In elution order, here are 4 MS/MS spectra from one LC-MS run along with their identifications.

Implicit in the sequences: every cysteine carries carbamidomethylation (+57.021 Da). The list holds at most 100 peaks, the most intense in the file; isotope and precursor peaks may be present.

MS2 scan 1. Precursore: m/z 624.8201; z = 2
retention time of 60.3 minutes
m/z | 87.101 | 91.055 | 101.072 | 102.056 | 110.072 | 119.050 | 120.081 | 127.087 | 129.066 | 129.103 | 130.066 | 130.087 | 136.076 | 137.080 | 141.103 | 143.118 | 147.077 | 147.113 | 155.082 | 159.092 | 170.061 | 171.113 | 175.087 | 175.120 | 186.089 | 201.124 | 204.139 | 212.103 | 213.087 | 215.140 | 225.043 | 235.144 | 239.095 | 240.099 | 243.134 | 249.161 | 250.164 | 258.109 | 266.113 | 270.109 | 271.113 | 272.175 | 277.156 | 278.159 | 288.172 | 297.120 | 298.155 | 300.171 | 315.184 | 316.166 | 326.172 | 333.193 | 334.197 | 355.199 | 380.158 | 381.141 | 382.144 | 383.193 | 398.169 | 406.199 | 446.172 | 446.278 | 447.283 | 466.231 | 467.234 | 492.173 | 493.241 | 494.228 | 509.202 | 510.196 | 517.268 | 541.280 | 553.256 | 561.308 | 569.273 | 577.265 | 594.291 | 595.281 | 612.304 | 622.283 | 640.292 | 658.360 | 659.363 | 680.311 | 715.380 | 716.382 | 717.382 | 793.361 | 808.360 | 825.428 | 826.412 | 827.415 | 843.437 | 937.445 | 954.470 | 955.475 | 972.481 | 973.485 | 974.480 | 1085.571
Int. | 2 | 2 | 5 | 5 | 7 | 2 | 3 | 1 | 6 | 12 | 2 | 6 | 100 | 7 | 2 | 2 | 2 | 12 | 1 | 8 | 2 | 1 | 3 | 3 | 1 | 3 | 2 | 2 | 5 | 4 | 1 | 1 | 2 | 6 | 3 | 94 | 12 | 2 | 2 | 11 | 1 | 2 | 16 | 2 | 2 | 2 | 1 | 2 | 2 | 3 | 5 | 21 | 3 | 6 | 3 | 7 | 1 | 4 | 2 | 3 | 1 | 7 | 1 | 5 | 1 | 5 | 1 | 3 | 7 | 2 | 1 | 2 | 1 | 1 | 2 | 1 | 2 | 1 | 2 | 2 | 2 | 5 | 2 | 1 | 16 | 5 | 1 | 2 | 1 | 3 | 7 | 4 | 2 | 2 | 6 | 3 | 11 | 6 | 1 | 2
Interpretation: YIEQGPDIWK
Estimated confidence: very strong
Runners-up: n/a
Molecular formula: C59H85N13O17 | Precursor mass error: +5.6 ppm | Protein match: DUF2249 domain-containing protein (KsCSTR_40840, Q1Q7J2)
Ion assignments: 101.072 is Q immonium | 102.056 is E immonium | 127.087 is GP-CO internal | 129.103 is y1-H2O | 130.087 is y1-NH3 | 136.076 is Y immonium | 137.080 is Y immonium iso1 | 147.113 is y1 | 155.082 is GP internal | 159.092 is W immonium | 186.089 is QG internal | 213.087 is PD internal | 215.140 is IE-CO internal | 240.099 is EQ-H2O internal | 243.134 is IE internal | 249.161 is a2 | 250.164 is a2 iso1 | 258.109 is EQ internal | 270.109 is GPD internal | 271.113 is GPD internal iso1 | 272.175 is IW-CO internal | 277.156 is b2 | 278.159 is b2 iso1 | 300.171 is IW internal | 315.184 is y2-H2O | 316.166 is y2-NH3 | 326.172 is PDI internal | 333.193 is y2 | 334.197 is y2 iso1 | 383.193 is GPDI internal | 398.169 is QGPD internal | 406.199 is b3 | 446.278 is y3 | 447.283 is y3 iso1 | 561.308 is y4 | 658.360 is y5 | 659.363 is y5 iso1 | 715.380 is y6 | 716.382 is y6 iso1 | 717.382 is y6 iso2 | 825.428 is y7-H2O | 826.412 is y7-NH3 | 827.415 is y7-NH3 iso1 | 843.437 is y7 | 954.470 is y8-H2O | 955.475 is y8-H2O iso1 | 972.481 is y8 | 973.485 is y8 iso1 | 974.480 is y8 iso2 | 1085.571 is y9

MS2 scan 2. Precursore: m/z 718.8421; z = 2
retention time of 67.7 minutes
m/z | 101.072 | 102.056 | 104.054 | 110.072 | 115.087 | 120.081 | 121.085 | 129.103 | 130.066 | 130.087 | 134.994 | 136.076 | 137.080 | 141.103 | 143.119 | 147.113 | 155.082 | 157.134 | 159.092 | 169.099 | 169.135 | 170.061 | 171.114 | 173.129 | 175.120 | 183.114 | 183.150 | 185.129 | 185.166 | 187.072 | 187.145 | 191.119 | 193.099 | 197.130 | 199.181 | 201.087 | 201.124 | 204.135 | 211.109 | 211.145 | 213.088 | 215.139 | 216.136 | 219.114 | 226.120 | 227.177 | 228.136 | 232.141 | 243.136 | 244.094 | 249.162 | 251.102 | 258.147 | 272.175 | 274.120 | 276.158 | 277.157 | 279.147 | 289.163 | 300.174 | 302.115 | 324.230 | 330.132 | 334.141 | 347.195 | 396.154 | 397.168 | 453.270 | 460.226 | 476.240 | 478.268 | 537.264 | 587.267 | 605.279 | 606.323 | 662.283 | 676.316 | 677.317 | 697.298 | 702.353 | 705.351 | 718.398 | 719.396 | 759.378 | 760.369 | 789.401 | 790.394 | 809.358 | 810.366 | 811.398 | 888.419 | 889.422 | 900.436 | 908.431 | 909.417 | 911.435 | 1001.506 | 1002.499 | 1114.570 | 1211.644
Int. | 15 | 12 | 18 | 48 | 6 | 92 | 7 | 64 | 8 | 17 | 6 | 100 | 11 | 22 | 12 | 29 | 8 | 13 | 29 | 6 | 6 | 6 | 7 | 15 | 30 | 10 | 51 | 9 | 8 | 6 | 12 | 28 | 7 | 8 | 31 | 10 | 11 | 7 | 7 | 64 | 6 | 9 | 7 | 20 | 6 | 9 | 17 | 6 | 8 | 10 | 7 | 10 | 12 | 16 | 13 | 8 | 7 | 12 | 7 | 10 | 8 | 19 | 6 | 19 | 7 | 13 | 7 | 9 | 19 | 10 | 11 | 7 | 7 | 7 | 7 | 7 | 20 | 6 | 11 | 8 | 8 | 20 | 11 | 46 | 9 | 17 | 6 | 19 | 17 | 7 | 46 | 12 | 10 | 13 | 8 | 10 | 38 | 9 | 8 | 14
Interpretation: FADWQIAEEAEK
Estimated confidence: very strong
Runners-up: n/a
Molecular formula: C65H93N15O22 | Precursor mass error: +5.3 ppm | Protein match: Formate--tetrahydrofolate ligase (ftsH, Q1PUK7)
Ion assignments: 101.072 is Q immonium | 102.056 is E immonium | 120.081 is F immonium | 121.085 is F immonium iso1 | 129.103 is y1-H2O | 130.087 is y1-NH3 | 147.113 is y1 | 159.092 is W immonium | 191.119 is a2 | 219.114 is b2 | 258.147 is y2-H2O | 276.158 is y2 | 330.132 is AEE internal | 334.141 is b3 | 347.195 is y3 | 476.240 is y4 | 587.267 is y5-H2O | 605.279 is y5 | 676.316 is y6 | 677.317 is y6 iso1 | 789.401 is y7 | 900.436 is y8-NH3
Probable co-eluting peptide: LLPLIEGGVQEGGR (2+, m/z 719.41): 175.120 is y1 | 227.177 is b2 | 232.141 is y2 | 289.163 is y3 | 324.230 is b3 | 702.353 is y7 | 759.378 is y8 | 888.419 is y9 | 1001.506 is y10 | 1211.644 is y12

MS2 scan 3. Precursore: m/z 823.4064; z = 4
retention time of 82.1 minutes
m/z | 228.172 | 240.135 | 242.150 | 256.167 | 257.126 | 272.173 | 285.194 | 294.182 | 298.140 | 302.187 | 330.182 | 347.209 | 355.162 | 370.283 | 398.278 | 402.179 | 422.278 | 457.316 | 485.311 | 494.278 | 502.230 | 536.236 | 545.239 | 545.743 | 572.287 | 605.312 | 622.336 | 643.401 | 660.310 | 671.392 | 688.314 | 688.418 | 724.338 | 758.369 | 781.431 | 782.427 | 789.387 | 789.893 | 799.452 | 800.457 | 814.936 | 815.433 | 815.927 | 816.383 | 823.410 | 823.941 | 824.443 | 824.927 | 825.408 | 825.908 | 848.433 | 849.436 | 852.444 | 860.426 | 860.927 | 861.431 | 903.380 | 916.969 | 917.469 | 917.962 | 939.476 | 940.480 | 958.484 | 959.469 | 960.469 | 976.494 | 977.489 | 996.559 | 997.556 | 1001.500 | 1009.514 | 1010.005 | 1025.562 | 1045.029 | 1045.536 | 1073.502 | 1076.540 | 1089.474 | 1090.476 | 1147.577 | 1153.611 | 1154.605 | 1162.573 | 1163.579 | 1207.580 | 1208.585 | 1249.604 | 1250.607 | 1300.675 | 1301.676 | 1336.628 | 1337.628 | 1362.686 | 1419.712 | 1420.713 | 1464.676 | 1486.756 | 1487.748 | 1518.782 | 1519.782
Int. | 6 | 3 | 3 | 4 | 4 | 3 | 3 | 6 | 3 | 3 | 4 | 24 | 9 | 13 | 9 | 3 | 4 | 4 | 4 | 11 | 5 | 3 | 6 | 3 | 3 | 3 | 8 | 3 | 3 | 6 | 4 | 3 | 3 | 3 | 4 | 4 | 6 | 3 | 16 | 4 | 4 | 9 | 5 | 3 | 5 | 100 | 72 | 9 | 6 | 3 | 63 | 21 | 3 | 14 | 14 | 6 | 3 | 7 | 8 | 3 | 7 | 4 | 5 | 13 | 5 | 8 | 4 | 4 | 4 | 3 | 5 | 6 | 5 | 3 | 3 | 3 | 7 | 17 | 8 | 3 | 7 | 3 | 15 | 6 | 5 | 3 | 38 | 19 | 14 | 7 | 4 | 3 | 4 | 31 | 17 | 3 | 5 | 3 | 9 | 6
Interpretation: VSEAEKNSEDLAGQIAALQEMHSATEEKFK
Estimated confidence: very strong
Runners-up: n/a
Molecular formula: C139H224N38O52S | Precursor mass error: +5.8 ppm | Protein match: Exonuclease SbcC (KsCSTR_07100, Q1PZM2)
Ion assignments: 242.150 is LAG internal | 256.167 is IAA internal | 257.126 is AGQ internal | 294.182 is y2 | 298.140 is b3-H2O | 422.278 is y3 | 536.236 is b10-H2O²⁺ | 545.239 is b10²⁺ | 545.743 is b10²⁺ iso1 | 660.310 is y11-NH3²⁺ | 724.338 is y12-NH3²⁺ | 758.369 is b7 | 789.387 is y13²⁺ | 789.893 is y13²⁺ iso1 | 816.383 is y14-NH3²⁺ | 823.410 is precursor⁴⁺ | 852.444 is y7 | 860.426 is y15²⁺ | 860.927 is y15²⁺ iso1 | 861.431 is y15²⁺ iso2 | 916.969 is y16²⁺ | 917.469 is y16²⁺ iso1 | 939.476 is y8 | 940.480 is y8 iso1 | 1009.514 is y18²⁺ | 1045.029 is y19²⁺ | 1045.536 is y19²⁺ iso1 | 1076.540 is y9 | 1089.474 is b10 | 1090.476 is b10 iso1 | 1207.580 is y10 | 1208.585 is y10 iso1 | 1336.628 is y11 | 1337.628 is y11 iso1 | 1464.676 is y12

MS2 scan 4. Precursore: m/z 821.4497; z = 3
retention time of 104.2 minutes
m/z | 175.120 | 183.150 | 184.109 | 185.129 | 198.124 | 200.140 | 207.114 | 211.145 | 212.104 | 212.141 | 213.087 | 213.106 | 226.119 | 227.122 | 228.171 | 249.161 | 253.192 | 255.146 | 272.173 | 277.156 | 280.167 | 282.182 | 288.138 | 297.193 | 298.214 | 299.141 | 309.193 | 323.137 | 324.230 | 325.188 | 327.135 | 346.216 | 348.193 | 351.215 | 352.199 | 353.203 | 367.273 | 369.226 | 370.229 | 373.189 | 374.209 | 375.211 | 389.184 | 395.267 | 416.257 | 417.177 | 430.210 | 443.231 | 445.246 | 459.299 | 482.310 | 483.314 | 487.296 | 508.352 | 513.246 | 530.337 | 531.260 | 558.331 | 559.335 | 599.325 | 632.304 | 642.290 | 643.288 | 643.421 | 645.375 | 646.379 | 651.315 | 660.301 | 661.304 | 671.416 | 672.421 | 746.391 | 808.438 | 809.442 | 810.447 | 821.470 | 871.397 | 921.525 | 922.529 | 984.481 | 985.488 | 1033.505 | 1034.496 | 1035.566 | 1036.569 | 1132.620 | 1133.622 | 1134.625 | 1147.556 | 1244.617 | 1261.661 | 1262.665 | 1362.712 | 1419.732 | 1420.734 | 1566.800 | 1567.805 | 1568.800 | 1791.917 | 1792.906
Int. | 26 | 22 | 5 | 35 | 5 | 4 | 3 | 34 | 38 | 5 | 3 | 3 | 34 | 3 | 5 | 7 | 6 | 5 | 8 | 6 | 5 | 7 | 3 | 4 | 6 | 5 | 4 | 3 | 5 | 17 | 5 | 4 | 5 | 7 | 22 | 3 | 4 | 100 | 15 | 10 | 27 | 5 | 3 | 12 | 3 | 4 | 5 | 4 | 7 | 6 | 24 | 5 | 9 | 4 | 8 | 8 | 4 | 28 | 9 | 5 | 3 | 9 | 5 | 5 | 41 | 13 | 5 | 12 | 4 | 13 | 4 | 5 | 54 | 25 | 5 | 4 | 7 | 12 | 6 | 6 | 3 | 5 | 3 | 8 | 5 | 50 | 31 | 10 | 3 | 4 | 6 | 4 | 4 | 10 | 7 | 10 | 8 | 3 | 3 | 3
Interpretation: IALPLYPQFGTEPNIYYIPPR
Estimated confidence: very strong
Runners-up: n/a
Molecular formula: C120H176N26O30 | Precursor mass error: +9.2 ppm | Protein match: Nitrite oxidoreductase subunit B (narH, Q1PZD5)
Ion assignments: 175.120 is y1 | 183.150 is LP-CO internal | 184.109 is PN-CO internal | 185.129 is b2 | 198.124 is PQ-CO internal | 211.145 is LP internal | 212.104 is PN internal | 213.106 is PN internal iso1 | 226.119 is PQ internal | 227.122 is PQ internal iso1 | 249.161 is LY-CO internal | 255.146 is y2-NH3 | 272.173 is y2 | 277.156 is LY internal | 282.182 is ALP internal | 298.214 is b3 | 299.141 is YY-CO internal | 324.230 is LPL internal | 325.188 is PNI internal | 327.135 is YY internal | 351.215 is y3-H2O | 352.199 is y3-NH3 | 353.203 is y3-NH3 iso1 | 367.273 is a4 | 369.226 is y3 | 370.229 is y3 iso1 | 373.189 is PQF internal | 374.209 is PLY internal | 375.211 is PLY internal iso1 | 389.184 is YPQ internal | 395.267 is b4 | 430.210 is PQFG internal | 482.310 is y4 | 483.314 is y4 iso1 | 487.296 is LPLY internal | 508.352 is b5 | 531.260 is PQFGT internal | 599.325 is PLYPQ internal | 643.421 is a6 | 645.375 is y5 | 646.379 is y5 iso1 | 651.315 is PNIYY internal | 660.301 is PQFGTE internal | 661.304 is PQFGTE internal iso1 | 671.416 is b6 | 672.421 is b6 iso1 | 746.391 is PLYPQF internal | 808.438 is y6 | 809.442 is y6 iso1 | 810.447 is y6 iso2 | 921.525 is y7 | 922.529 is y7 iso1 | 1035.566 is y8 | 1036.569 is y8 iso1 | 1132.620 is y9 | 1133.622 is y9 iso1 | 1134.625 is y9 iso2 | 1261.661 is y10 | 1262.665 is y10 iso1 | 1362.712 is y11 | 1419.732 is y12 | 1420.734 is y12 iso1 | 1566.800 is y13 | 1567.805 is y13 iso1 | 1568.800 is y13 iso2 | 1791.917 is y15 | 1792.906 is y15 iso1

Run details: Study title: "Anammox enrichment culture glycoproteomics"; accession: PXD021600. Organisms in this study: Candidatus Kuenenia stuttgartensis and Candidatus Brocadia sapporoensis. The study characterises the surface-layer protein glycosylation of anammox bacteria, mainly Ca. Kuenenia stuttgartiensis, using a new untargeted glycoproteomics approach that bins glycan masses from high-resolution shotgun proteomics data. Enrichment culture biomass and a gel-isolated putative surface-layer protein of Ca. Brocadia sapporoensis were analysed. Sample conditions: material: enrichment culture biomass. The protein sample was treated with trypsin for digestion. Instrument and fragmentation method: Q Exactive, HCD.